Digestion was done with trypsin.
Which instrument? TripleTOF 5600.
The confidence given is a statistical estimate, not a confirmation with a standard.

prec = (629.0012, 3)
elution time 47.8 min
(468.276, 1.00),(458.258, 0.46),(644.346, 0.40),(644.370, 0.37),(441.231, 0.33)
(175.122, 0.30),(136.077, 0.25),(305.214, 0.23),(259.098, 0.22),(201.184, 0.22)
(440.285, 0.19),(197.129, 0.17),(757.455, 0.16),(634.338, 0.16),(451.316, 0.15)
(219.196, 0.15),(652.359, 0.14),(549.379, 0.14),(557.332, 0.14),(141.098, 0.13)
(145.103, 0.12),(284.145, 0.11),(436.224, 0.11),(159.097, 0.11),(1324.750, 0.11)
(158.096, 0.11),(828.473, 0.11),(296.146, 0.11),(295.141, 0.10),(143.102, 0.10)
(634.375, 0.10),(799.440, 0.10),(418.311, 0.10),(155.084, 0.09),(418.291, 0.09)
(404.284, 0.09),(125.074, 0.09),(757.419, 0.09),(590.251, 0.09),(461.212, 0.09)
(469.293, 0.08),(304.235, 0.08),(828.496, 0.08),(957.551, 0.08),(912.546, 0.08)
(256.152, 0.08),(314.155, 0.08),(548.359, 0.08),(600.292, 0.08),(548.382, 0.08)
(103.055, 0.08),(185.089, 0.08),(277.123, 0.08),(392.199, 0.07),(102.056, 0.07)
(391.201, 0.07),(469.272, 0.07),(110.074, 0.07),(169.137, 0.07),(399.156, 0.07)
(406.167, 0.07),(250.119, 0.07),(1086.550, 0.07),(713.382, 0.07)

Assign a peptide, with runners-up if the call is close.
1. [iTRAQ8plex]-YPSFEEALSVPWR (confidence 0.99)

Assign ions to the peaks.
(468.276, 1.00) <b1>,(458.258, 0.46) <y3>,(644.346, 0.40) <y5>,(644.370, 0.37) <?>,(441.231, 0.33) <y3-NH3>
(175.122, 0.30) <y1>,(136.077, 0.25) <Y immonium>,(305.214, 0.23) <whole tag>,(259.098, 0.22) <?>,(201.184, 0.22) <?>
(440.285, 0.19) <a1>,(197.129, 0.17) <?>,(757.455, 0.16) <?>,(634.338, 0.16) <b3-H2O>,(451.316, 0.15) <?>
(219.196, 0.15) <?>,(652.359, 0.14) <b3>,(549.379, 0.14) <?>,(557.332, 0.14) <?>,(141.098, 0.13) <?>
(145.103, 0.12) <?>,(284.145, 0.11) <?>,(436.224, 0.11) <?>,(159.097, 0.11) <?>,(1324.750, 0.11) <?>
(158.096, 0.11) <?>,(828.473, 0.11) <y7>,(296.146, 0.11) <?>,(295.141, 0.10) <?>,(143.102, 0.10) <?>
(634.375, 0.10) <?>,(799.440, 0.10) <b4>,(418.311, 0.10) <?>,(155.084, 0.09) <?>,(418.291, 0.09) <?>
(404.284, 0.09) <?>,(125.074, 0.09) <?>,(757.419, 0.09) <?>,(590.251, 0.09) <?>,(461.212, 0.09) <?>
(469.293, 0.08) <?>,(304.235, 0.08) <?>,(828.496, 0.08) <?>,(957.551, 0.08) <?>,(912.546, 0.08) <?>
(256.152, 0.08) <?>,(314.155, 0.08) <?>,(548.359, 0.08) <?>,(600.292, 0.08) <?>,(548.382, 0.08) <?>
(103.055, 0.08) <?>,(185.089, 0.08) <?>,(277.123, 0.08) <?>,(392.199, 0.07) <?>,(102.056, 0.07) <E immonium>
(391.201, 0.07) <?>,(469.272, 0.07) <?>,(110.074, 0.07) <?>,(169.137, 0.07) <?>,(399.156, 0.07) <?>
(406.167, 0.07) <?>,(250.119, 0.07) <?>,(1086.550, 0.07) <y9>,(713.382, 0.07) <?>

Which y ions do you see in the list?
y1, y3, y5, y7 and y9.

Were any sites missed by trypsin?
None.

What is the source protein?
Ubiquitin-like 1-activating enzyme E1A (Ahy_B06g081048, A0A444YJV0), residues 191 to 203.